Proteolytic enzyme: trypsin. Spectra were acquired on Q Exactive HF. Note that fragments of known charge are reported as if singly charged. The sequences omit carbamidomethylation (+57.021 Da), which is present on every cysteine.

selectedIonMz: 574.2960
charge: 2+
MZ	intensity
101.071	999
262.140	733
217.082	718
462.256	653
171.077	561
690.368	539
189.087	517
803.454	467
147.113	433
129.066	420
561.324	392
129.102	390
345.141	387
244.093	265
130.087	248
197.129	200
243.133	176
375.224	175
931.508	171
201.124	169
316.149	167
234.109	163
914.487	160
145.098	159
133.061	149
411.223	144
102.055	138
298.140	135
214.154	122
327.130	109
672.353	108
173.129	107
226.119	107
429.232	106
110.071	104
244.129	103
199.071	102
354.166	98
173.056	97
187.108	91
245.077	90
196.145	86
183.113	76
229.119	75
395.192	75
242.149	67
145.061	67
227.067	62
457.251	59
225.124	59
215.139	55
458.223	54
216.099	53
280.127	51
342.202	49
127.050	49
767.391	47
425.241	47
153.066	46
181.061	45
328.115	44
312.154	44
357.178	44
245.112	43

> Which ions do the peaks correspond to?
101.071	imm(Q)
262.140	y2+
217.082	b2+
462.256	y4+
690.368	y6+
189.087	a2+
803.454	y7+
147.113	y1+
561.324	y5+
129.102	y1-H2O+
345.141	b3+
244.093	internal DQ
130.087	y1-NH3+
243.133	internal LE
375.224	y3+
931.508	y8+
201.124	internal SI
316.149	internal EVS
914.487	y8-NH3+
102.055	imm(E)
298.140	internal EVS-H2O
214.154	internal QL-CO
327.130	b3-H2O+
672.353	y6-H2O+
173.129	internal SI-CO
429.232	internal LEVS
244.129	y2-H2O+
199.071	b2-H2O+
187.108	internal VS
183.113	internal SI-H2O
229.119	internal EV
242.149	internal QL
457.251	y8-H2O++
225.124	internal LE-H2O
215.139	internal LE-CO
458.223	b4+
216.099	internal DQ-CO
342.202	internal LEV
328.115	b3-NH3+
357.178	internal DQL
245.112	y2-NH3+

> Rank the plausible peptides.
#1 TDQLEVSIDK	99%

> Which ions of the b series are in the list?
b2, b3 and b4.

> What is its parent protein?
Hsp20/alpha crystallin family protein (ibpA1, Q0KBR3), residues 63 to 72.

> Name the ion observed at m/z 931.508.
The identity of the m/z 931.508 peak is y8+: the last 8 residues (QLEVSIDK), charge 1+.

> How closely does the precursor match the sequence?
The calculated m/z equals 574.2957; accordingly, the error equals +0.5 ppm.